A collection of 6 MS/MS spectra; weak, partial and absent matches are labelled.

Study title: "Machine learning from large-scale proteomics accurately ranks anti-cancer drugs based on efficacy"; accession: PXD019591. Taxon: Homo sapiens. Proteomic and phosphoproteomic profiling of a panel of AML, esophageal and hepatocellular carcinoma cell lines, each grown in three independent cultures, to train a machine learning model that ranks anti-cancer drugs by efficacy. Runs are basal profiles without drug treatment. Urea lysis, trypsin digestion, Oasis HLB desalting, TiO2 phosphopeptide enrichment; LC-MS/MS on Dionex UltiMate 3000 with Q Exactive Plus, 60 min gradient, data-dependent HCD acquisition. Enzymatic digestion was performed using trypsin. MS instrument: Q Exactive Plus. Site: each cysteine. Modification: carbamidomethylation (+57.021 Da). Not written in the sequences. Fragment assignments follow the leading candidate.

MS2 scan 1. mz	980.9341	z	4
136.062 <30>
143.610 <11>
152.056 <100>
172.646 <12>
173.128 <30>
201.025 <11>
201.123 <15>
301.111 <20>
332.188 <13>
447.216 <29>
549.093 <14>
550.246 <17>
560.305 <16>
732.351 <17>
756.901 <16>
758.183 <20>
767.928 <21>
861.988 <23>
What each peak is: none
Top hit: unidentified
Observed mass: 3919.707 Da

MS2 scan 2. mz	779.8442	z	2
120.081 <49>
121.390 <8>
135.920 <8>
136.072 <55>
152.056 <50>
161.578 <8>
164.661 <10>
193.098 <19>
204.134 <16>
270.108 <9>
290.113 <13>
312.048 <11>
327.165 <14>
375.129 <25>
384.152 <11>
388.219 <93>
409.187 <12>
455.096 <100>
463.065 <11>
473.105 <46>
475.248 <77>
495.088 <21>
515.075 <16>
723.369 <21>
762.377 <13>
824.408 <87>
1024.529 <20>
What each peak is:
| m/z | ion |
|---|---|
| 204.134 | y2 |
| 388.219 | y4 |
| 475.248 | y5 |
| 723.369 | y7 |
| 824.408 | y8 |
| 1024.529 | y10 |
| 290.113 | b3-H3PO4 |
| 193.098 | a2 |
| 120.081 | imm F |
Top hit: GYS[+79.9663]FSLTTFSPSGK
Est. probability: 95%
Observed mass: 1557.674 Da | Order not shown by the fragments: G1-F4, S5-L6, T8-F9, P11-S12, G13-K14

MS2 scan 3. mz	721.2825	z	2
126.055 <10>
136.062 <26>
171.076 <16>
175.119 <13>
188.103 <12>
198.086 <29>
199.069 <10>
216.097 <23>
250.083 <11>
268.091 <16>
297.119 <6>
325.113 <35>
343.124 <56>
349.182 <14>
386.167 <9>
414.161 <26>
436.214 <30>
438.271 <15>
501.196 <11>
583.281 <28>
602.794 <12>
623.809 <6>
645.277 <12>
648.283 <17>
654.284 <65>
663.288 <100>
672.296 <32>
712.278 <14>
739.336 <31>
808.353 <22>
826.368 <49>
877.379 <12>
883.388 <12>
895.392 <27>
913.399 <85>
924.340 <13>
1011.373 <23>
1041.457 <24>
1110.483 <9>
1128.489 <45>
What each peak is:
| m/z | ion |
|---|---|
| 175.119 | y1 |
| 349.182 | y3 |
| 436.214 | y4 |
| 583.281 | y5 |
| 924.340 | y8 |
| 1011.373 | y9 |
| 216.097 | b2 |
| 739.336 | y7-H3PO4 |
| 826.368 | y8-H3PO4 |
| 913.399 | y9-H3PO4 |
| 1041.457 | y11-H3PO4 |
| 1128.489 | y12-H3PO4 |
| 198.086 | b2-H2O |
| 199.069 | b2-NH3 |
| 343.124 | b4-NH3 |
| 414.161 | b5-NH3 |
| 501.196 | b6-NH3 |
| 188.103 | a2 |
| 672.296 | prec-H3PO4²⁺ |
| 712.278 | prec-H2O²⁺ |
Top hit: QSSGASSSS[+79.9663]FSSSR
Est. probability: 55%
Runners-up: QSSGASSS[+79.9663]SFSSSR - 40%
Observed mass: 1440.550 Da

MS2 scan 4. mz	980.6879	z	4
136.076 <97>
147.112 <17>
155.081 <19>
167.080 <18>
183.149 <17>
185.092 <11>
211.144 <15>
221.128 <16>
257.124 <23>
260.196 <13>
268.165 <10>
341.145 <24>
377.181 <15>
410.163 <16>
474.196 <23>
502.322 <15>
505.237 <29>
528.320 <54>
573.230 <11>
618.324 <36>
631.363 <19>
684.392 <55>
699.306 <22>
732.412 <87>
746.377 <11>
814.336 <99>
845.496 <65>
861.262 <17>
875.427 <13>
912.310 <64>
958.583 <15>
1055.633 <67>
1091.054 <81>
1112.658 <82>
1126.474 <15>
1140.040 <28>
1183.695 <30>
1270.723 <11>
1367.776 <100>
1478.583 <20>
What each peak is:
| m/z | ion |
|---|---|
| 147.112 | y1 |
| 260.196 | y2 |
| 502.322 | y4 |
| 631.363 | y5 |
| 732.412 | y6 |
| 845.496 | y7 |
| 958.583 | y8 |
| 1055.633 | y9 |
| 528.320 | y9²⁺ |
| 1112.658 | y10 |
| 1183.695 | y11 |
| 1270.723 | y12 |
| 1367.776 | y13 |
| 684.392 | y13²⁺ |
| 1140.040 | y21²⁺ |
| 377.181 | b3 |
| 505.237 | b4 |
| 618.324 | b5 |
| 746.377 | b6 |
| 875.427 | b7 |
| 1478.583 | b12 |
| 1091.054 | y21-H3PO4²⁺ |
| 221.128 | a2 |
| 155.081 | int(PG) |
| 167.080 | int(PS-H2O) |
| 183.149 | int(PL-CO) |
| 185.092 | int(PS) |
| 211.144 | int(PL) |
| 257.124 | int(QQ) |
| 268.165 | int(GPL) |
| 341.145 | int(PQD) |
| 136.076 | imm Y |
Top hit: TFQQIQEEEDDDYPGSYS[+79.9663]PQDPSAGPLLTEELIK
Est. probability: 75%
Runners-up: TFQQIQEEEDDDYPGS[+79.9663]YSPQDPSAGPLLTEELIK - 20%
Observed mass: 3918.722 Da

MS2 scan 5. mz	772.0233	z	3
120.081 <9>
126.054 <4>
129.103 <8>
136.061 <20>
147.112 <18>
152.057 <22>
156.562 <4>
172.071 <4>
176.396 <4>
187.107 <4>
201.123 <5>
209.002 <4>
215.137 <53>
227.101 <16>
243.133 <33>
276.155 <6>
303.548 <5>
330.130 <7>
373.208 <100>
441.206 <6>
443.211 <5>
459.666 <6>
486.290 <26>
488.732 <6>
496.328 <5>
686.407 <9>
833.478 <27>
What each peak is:
| m/z | ion |
|---|---|
| 147.112 | y1 |
| 276.155 | y2 |
| 373.208 | y3 |
| 187.107 | y3²⁺ |
| 486.290 | y4 |
| 686.407 | y6 |
| 833.478 | y7 |
| 243.133 | b2 |
| 443.211 | b4 |
| 129.103 | y1-H2O |
| 215.137 | a2 |
| 201.123 | int(TV) |
| 227.101 | int(PE) |
| 330.130 | int(EEA) |
| 120.081 | imm F |
Top hit: IEEAMDGSET[+79.9663]PQLFTVLPEK
Est. probability: 75%
Runners-up: IEEAMDGS[+79.9663]ETPQLFTVLPEK - 15%
Observed mass: 2313.048 Da

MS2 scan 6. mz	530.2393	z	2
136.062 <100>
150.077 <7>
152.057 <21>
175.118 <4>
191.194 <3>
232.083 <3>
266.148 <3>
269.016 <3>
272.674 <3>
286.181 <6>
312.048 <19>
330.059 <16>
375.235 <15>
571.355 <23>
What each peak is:
| m/z | ion |
|---|---|
| 175.118 | y1 |
| 375.235 | y3 |
Top hit: TDS[+79.9663]TTVTVR
Est. probability: 15%
Runners-up: T[+79.9663]DSTTVTVR - 10%; TDST[+79.9663]TVTVR - 5%
Observed mass: 1058.464 Da